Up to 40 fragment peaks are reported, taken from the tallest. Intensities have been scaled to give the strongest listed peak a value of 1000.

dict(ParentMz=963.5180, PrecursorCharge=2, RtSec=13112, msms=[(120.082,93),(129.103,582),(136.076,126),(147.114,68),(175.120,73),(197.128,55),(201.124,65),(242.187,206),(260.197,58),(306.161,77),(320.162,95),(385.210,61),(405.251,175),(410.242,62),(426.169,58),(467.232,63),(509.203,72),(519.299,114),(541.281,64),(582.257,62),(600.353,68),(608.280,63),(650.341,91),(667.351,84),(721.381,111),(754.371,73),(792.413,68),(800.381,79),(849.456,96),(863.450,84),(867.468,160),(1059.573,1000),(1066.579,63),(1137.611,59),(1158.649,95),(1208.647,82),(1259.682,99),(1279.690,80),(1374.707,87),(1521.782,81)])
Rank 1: LKYFDTVPVAAAMC[Carbamidomethyl]VLK
Probability: 0.99
Could also be: none in contention
Calculated monoisotopic mass: 1925.0155 Da
Precursor mass error: +3.1 ppm
Share of listed intensity explained: 78%
From protein: Splicing factor 3B subunit 3 (SF3B3, Q15393)
Location: 327-343
Species: Homo sapiens
Measured neutral mass: 1925.021 Da
Stretches of unproven order: L1-K2, P8-V9, C14-V15
Annotated peaks: imm(F) 120.082 | y1-H2O 129.103 | imm(Y) 136.076 | y1 147.114 | internal VP 197.128 | internal TV 201.124 | b2 242.187 | y2 260.197 | b3 405.251 | internal PVAAA 410.242 | internal YFD 426.169 | y4 519.299 | internal PVAAAM 541.281 | y5 650.341 | b5 667.351 | y6 721.381 | y7 792.413 | b7-H2O 849.456 | y8 863.450 | b7 867.468 | y10 1059.573 | y11 1158.649 | y12 1259.682 | y13 1374.707 | y14 1521.782

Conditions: The biological source of the sample is Homo sapiens. The sample: material: cell line; strain: OVCA433. The proteins were cleaved with trypsin. Peptide fragmentation: HCD.